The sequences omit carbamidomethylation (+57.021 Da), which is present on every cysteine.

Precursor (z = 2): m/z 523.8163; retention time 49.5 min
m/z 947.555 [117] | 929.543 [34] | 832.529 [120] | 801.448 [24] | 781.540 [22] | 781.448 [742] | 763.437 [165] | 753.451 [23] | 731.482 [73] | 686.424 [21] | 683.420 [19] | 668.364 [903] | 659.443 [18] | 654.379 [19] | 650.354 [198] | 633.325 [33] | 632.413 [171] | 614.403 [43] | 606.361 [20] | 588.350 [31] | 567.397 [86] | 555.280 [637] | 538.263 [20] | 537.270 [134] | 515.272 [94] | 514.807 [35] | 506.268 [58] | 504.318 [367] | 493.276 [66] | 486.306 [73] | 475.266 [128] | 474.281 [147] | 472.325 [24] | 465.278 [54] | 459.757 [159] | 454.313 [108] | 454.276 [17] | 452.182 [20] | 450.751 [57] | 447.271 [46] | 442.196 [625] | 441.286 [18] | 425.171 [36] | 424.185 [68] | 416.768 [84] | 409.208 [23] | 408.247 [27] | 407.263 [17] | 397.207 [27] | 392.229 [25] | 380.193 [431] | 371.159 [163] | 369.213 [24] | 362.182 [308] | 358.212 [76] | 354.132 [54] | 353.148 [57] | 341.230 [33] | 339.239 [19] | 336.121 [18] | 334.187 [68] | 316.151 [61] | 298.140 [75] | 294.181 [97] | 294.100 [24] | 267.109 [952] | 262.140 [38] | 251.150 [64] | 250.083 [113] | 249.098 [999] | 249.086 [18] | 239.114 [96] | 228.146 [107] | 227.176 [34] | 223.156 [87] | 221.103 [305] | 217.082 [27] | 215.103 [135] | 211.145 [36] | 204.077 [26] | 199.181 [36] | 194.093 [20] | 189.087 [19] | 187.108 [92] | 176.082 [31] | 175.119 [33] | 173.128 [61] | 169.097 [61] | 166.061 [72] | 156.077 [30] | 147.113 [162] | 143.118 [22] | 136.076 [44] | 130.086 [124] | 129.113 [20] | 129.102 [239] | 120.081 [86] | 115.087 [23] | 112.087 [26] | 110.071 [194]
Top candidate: VDTVKPLFK
Estimated confidence: very strong, 99%
Alternative assignments: nothing close
Calculated mass: 1045.6172 Da | Mass error: +0.8 ppm | Intensity explained: 20% | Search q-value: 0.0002 | Observed mass: 1045.618 Da
Peaks accounted for:
504.318  y4
129.102  y1-18
632.413  y5
147.113  y1
474.281  y8^2
215.103  b2
130.086  y1-17
832.529  y7
947.555  y8
294.181  y2
187.108  a2
120.081  imm(F)
416.768  y7^2
298.140  b3-18
731.482  y6
486.306  y4-18
316.151  b3
465.278  y8-18^2
514.807  p-18^2
929.543  y8-18
397.207  b4-18
753.451  b7
407.263  y3

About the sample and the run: Proteins were proteolysed with trypsin. Spectra were recorded on Orbitrap Exploris 480 using HCD fragmentation.